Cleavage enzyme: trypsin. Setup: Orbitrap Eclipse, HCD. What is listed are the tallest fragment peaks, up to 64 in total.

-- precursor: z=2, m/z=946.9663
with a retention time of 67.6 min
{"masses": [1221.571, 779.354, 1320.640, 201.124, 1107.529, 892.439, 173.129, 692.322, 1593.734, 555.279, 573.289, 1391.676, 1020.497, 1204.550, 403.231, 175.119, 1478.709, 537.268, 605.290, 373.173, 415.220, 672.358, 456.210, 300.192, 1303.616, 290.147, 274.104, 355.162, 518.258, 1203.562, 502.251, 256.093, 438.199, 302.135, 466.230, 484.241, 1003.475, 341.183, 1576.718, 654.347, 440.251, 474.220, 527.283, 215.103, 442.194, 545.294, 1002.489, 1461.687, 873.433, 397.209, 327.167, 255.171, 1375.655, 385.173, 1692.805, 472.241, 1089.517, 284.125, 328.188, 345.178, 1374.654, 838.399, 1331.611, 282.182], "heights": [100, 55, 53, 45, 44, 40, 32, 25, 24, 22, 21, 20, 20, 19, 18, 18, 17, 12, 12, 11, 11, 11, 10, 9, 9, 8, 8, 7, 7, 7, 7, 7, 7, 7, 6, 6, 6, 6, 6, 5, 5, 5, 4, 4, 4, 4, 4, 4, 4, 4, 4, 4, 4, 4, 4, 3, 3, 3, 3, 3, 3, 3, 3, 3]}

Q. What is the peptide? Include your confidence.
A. SLVDSAVNSQLSSSDLDR
P(correct): 0.99

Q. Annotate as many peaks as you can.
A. y(11) = 1221.571 | y(7) = 779.354 | y(12) = 1320.640 | b(2) = 201.124 | y(10) = 1107.529 | y(8) = 892.439 | a(2) = 173.129 | y(6) = 692.322 | y(15) = 1593.734 | b(6)-H2O = 555.279 | b(6) = 573.289 | y(13) = 1391.676 | y(9) = 1020.497 | y(11)-NH3 = 1204.550 | y(3) = 403.231 | y(1) = 175.119 | y(14) = 1478.709 | y(5) = 605.290 | int. VDSA = 373.173 | b(4) = 415.220 | b(7) = 672.358 | b(3) = 300.192 | y(12)-NH3 = 1303.616 | y(2) = 290.147 | int. DSA = 274.104 | y(4) = 518.258 | y(11)-H2O = 1203.562 | b(5) = 502.251 | int. DSA-H2O = 256.093 | int. VDS = 302.135 | b(5)-H2O = 484.241 | y(9)-NH3 = 1003.475 | y(15)-NH3 = 1576.718 | b(7)-H2O = 654.347 | int. VD = 215.103 | a(6) = 545.294 | y(9)-H2O = 1002.489 | y(14)-NH3 = 1461.687 | b(9) = 873.433 | b(4)-H2O = 397.209 | y(13)-NH3 M+1 = 1375.655 | y(16) = 1692.805 | y(10)-H2O = 1089.517 | int. VDS-H2O = 284.125 | int. LVD = 328.188 | y(13)-NH3 = 1374.654 | y(16)-NH3++ = 838.399 | b(3)-H2O = 282.182

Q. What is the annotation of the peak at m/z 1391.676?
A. m/z 1391.676 is due to y(13), that is, the last 13 residues (AVNSQLSSSDLDR), charge 1+.

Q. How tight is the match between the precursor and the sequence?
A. The theoretical m/z is 946.9634, which gives an error of +3.0 ppm.